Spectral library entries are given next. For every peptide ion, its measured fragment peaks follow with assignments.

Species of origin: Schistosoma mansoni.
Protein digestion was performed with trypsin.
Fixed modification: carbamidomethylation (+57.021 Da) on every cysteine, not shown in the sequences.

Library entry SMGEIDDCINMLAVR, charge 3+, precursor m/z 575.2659
120.080   8.7
129.102   9.8
133.043   9.7 (C(cam) immonium)
133.061   2.5
136.076   7.2
141.066   1.4
142.097   1.4
143.082   37.4
143.118   4.4 (AV-CO internal)
147.113   2.5
159.077   3.8 (GE-CO internal)
159.092   2.2
170.093   2.9
171.113   1.2 (AV internal)
173.129   1.4
175.119   29.2 (y1+)
179.049   1.5
183.150   1.7
185.129   1.7 (LA internal)
187.072   8.9 (GE internal)
191.085   22.2 (a2+)
199.181   1.2
201.123   1.9 (ID-CO internal)
207.113   1.5
215.139   4.9
218.096   3.4 (NM-CO internal)
219.080   11.3 (b2+)
221.130   2.5
225.124   1.5
229.119   2.0 (ID internal)
231.062   2.2 (DD internal)
235.107   1.1
246.091   4.8 (NM internal)
246.127   2.4 (CI-CO internal)
254.150   1.7
257.161   5.4 (y2-NH3+)
258.089   1.0 (b3-H2O+)
258.146   1.8
263.622   1.1
274.121   1.4 (CI internal)
274.187   7.7 (y2+)
276.065   3.6 (DC internal)
276.102   5.4 (b3+)
298.141   1.8
300.083   1.5
300.156   5.5 (GEI internal)
310.187   1.1
315.178   4.0
318.112   2.0 (MGE internal)
319.258   1.1
328.198   4.7 (y3-NH3+)
344.146   2.6 (IDD internal)
345.225   33.2 (y3+)
359.175   4.3 (INM internal)
377.149   2.3 (a4+)
387.133   1.4 (b4-H2O+)
391.092   3.0 (DDC internal)
397.171   1.4
401.136   1.2
405.144   9.5 (b4+)
415.184   1.3 (GEID internal)
430.212   3.3 (NMLA internal)
433.146   1.3
441.284   1.2 (y4-NH3+)
458.309   43.2 (y4+)
490.235   1.3 (a5+)
494.184   1.2
518.230   2.3 (b5+)
550.974   1.2
589.349   38.2 (y5+)
599.337   1.4
633.258   4.0 (b6+)
686.365   17.8 (y6-NH3+)
699.417   1.7
703.392   100.0 (y6+)
714.362   7.8
748.280   2.2 (b7+)
765.301   1.6
799.449   2.4 (y7-NH3+)
816.477   20.3 (y7+)
890.305   1.7 (b8-H2O+)
908.311   2.6 (b8+)
976.511   4.8 (y8+)
1091.533   6.4 (y9+)
1189.548   3.0
1206.559   14.5 (y10+)
1419.211   1.7
1604.673   3.3
1643.922   1.9
3206.774   6.3
Match confidence: 99%

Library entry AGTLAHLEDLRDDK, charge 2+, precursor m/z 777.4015
110.069   48.0 (H immonium)
115.087   6.4
120.081   23.1
129.066   6.2 (b2+)
129.103   49.6 (y1-H2O+)
130.086   15.1 (y1-NH3+)
136.076   23.1
147.113   24.0 (y1+)
155.081   5.3
169.133   5.9
171.076   5.8
173.128   8.0
175.119   44.1
183.077   5.1
185.164   8.0
187.144   8.5 (TL-CO internal)
195.088   5.0
197.128   9.4 (TL-H2O internal)
200.103   12.9
201.123   14.6
209.104   13.9 (AH internal)
211.144   7.0
212.103   17.1 (b3-H2O+)
215.139   14.7 (TL internal)
217.081   5.9
223.155   13.1 (HL-CO internal)
230.113   37.6 (b3+)
233.164   5.4
242.150   9.7
251.150   13.3 (HL internal)
254.149   6.5
256.128   6.3
258.145   6.4
261.158   12.5
262.151   14.1
271.177   6.0
283.139   5.9
288.203   73.8
297.192   14.1
315.176   10.8
315.202   11.0 (a4+)
322.186   8.5 (LAH internal)
325.186   10.3 (b4-H2O+)
343.197   11.1 (b4+)
367.208   7.0
369.176   5.5
369.217   4.8
390.201   4.3
396.223   8.2 (b5-H2O+)
431.187   6.8
448.218   13.6
451.228   6.5 (AHLE internal)
485.258   5.7
495.222   10.0 (HLED internal)
500.246   16.1 (DLRD internal)
518.256   32.1
519.253   5.5
523.299   10.4 (a6+)
533.270   6.6 (y4+)
551.294   24.2 (b6+)
581.275   4.3
628.347   6.1
629.324   6.5 (y5-NH3+)
633.280   6.1
646.351   85.9 (y5+)
661.319   9.5
664.375   7.3 (b7+)
695.803   5.3
713.339   13.1
713.851   4.4
714.375   35.3
759.321   8.5
761.377   12.2 (y6+)
762.331   11.9
768.374   4.4
857.398   18.2
874.422   4.5
875.406   16.8
890.421   45.7 (y7+)
908.443   13.8 (b9+)
962.429   10.3
985.489   4.8 (y8-H2O+)
986.510   7.7
994.453   14.7
996.448   4.6
1003.504   68.5 (y8+)
1005.495   4.5
1012.470   28.1
1014.486   7.9
1065.498   4.4
1083.510   13.2
1105.520   6.8
1106.508   7.4
1122.546   6.1 (y9-H2O+)
1140.564   100.0 (y9+)
1170.550   8.3
1171.573   10.0
1211.599   41.7 (y10+)
1324.672   7.1 (y11+)
1407.678   12.0 (b13+)
Match confidence: 99%

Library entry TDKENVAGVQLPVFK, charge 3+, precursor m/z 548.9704
120.081   100.0 (F immonium)
129.066   1.8 (AG internal)
129.102   51.1 (y1-H2O+)
130.086   8.4 (y1-NH3+)
136.076   9.6
143.118   4.9 (VA-CO internal)
147.113   13.0 (y1+)
155.082   2.4
157.097   5.2 (GV internal)
159.092   7.0
162.091   7.6
169.134   10.5
171.113   2.0 (VA internal)
173.129   17.4
175.119   7.8
183.150   2.0 (LP-CO internal)
185.092   1.6
186.124   1.5
189.087   1.4 (a2+)
197.129   17.9 (y3++)
199.049   1.7
201.123   10.3
207.113   19.3
211.144   3.8 (LP internal)
217.082   3.5 (b2+)
217.097   4.2
224.140   1.7
226.119   5.9
228.134   4.6 (VQ internal)
230.150   1.4
233.165   6.1
235.108   7.7
242.150   1.6 (QL internal)
244.094   1.7 (EN internal)
248.161   7.0
276.171   5.5 (y2-H2O+)
285.156   8.8 (NVA internal)
294.181   29.9 (y2+)
299.172   1.8
310.211   1.4 (LPV internal)
322.176   3.6
327.166   3.3 (b3-H2O+)
330.173   4.2
343.162   2.5 (ENV internal)
344.197   7.0 (PVF internal)
349.208   8.3
382.208   1.5
393.250   5.6 (y3+)
421.245   3.3
427.303   6.1
443.262   1.9
462.291   1.4
471.257   4.8 (KENV internal)
472.294   2.0 (y4-H2O+)
474.218   3.6 (b4+)
487.251   4.7
490.303   66.8 (y4+)
494.274   1.7
495.233   1.9
506.223   1.3
527.341   2.2
570.253   2.0 (b5-H2O+)
571.238   4.6 (b5-NH3+)
588.263   17.6 (b5+)
591.327   10.0
599.309   1.6
603.388   18.2 (y5+)
614.289   6.5
620.361   6.6
642.299   1.8
652.295   1.8
669.320   4.8 (b6-H2O+)
670.307   1.4 (b6-NH3+)
687.331   18.2 (b6+)
713.433   6.6
714.418   17.9 (y6-NH3+)
716.325   2.6
724.400   2.3
731.443   19.4 (y6+)
758.366   1.7 (b7+)
761.355   5.6
792.411   10.6
795.390   1.4
797.375   3.5 (b8-H2O+)
798.367   5.4 (b8-NH3+)
815.387   23.7 (b8+)
820.418   2.0
830.512   2.3 (y7+)
851.451   1.9
870.503   1.4 (y8-NH3+)
887.537   27.8 (y8+)
889.495   4.2
907.435   19.6
940.463   1.4
949.433   1.4
1035.528   2.2
1036.554   10.0
1150.556   6.3
1206.870   1.6
1297.626   4.9
Match confidence: 99%